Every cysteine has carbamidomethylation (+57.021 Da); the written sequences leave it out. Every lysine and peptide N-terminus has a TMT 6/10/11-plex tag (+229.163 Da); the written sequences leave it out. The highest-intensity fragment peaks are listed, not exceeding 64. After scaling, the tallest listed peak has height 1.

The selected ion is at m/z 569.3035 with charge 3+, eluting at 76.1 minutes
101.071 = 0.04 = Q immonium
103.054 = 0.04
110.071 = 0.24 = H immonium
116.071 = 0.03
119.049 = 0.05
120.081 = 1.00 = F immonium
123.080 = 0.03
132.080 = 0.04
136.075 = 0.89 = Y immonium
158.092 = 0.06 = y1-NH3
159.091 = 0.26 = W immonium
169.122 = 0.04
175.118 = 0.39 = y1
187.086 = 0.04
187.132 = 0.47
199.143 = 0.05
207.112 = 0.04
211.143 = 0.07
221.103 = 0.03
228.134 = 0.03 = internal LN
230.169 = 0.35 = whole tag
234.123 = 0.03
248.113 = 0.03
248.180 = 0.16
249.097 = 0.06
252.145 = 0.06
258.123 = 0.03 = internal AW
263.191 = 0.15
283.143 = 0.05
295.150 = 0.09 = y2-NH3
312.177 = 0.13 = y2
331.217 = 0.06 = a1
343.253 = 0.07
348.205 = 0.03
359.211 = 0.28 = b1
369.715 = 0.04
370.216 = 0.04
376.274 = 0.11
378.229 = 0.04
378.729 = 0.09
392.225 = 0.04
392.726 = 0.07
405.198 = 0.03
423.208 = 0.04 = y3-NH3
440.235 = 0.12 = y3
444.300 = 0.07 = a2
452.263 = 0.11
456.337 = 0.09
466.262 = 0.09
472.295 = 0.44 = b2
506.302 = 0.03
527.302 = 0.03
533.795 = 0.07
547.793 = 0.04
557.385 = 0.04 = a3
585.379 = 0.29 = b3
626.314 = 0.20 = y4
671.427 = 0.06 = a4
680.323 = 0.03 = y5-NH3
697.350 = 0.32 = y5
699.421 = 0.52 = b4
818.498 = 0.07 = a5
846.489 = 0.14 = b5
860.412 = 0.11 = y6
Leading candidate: ELLNFYAWQHR, 99%
Modified residues: only the fixed ones | Monoisotopic mass: 1704.8939 Da | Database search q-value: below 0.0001 | Species: Mus musculus | Precursor neutral mass: 1704.889 Da | Residues whose order the peaks leave open: none

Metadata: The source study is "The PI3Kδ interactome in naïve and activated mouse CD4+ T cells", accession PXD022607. The sample comes from Mus musculus. Recorded for this sample: material: CD4+ T cell blasts; extract: streptavidin affinity purification; mixed: p110δ-AviTag vs control pull-down, unstimulated vs TCR-stimulated. The peptides result from digestion with trypsin. Peptides were fragmented with HCD and the spectra were recorded on Q Exactive Plus.